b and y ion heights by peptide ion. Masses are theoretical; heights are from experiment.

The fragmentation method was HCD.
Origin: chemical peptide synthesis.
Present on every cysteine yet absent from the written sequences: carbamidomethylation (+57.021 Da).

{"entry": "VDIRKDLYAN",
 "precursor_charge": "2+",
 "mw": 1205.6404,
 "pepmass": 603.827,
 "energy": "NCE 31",
 "ms2": [[133.061, 100, "y1"], [204.098, 96, "y2"], [215.103, 52, "b2"], [328.187, 8, "b3"], [364.208, 9, "b6²⁺"], [367.161, 21, "y3"], [420.751, 12, "b7²⁺"], [480.245, 2, "y4"], [484.288, 17, "b4"], [496.780, 15, "y8²⁺"], [502.282, 43, "b8²⁺"], [537.801, 75, "b9²⁺"], [554.293, 2, "y9²⁺"], [612.383, 17, "b5"], [723.367, 5, "y6"], [727.410, 57, "b6"], [840.494, 57, "b7"], [879.468, 8, "y7"], [992.552, 9, "y8"], [1003.557, 80, "b8"], [1074.594, 37, "b9"]]}

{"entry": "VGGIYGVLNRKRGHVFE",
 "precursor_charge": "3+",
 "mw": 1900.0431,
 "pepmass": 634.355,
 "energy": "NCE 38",
 "ms2": [[148.060, 7, "y1"], [157.097, 16, "b2"], [214.119, 23, "b3"], [295.129, 5, "y2"], [327.203, 2, "b4"], [531.256, 1, "y4"], [547.287, 2, "b6"], [571.812, 2, "y9²⁺"], [588.278, 2, "y5"], [628.355, 4, "y10²⁺"], [677.889, 3, "y11²⁺"], [706.399, 33, "y12²⁺"], [744.379, 2, "y6"], [754.434, 7, "b14²⁺"], [787.931, 68, "y13²⁺"], [844.473, 7, "y14²⁺"], [872.474, 5, "y7"], [872.984, 29, "y15²⁺"], [873.483, 23, "b9"], [901.495, 100, "y16²⁺"]]}

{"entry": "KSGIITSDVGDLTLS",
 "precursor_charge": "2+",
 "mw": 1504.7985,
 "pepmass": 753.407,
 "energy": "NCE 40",
 "ms2": [[106.050, 4, "y1"], [216.134, 8, "b2"], [219.134, 38, "y2"], [273.156, 6, "b3"], [320.182, 4, "y3"], [386.240, 32, "b4"], [499.324, 52, "b5"], [600.372, 19, "b6"], [644.343, 5, "b13²⁺"], [687.404, 14, "b7"], [802.430, 91, "b8"], [901.499, 33, "b9"], [958.520, 11, "b10"], [1073.547, 100, "b11"], [1186.631, 8, "b12"]]}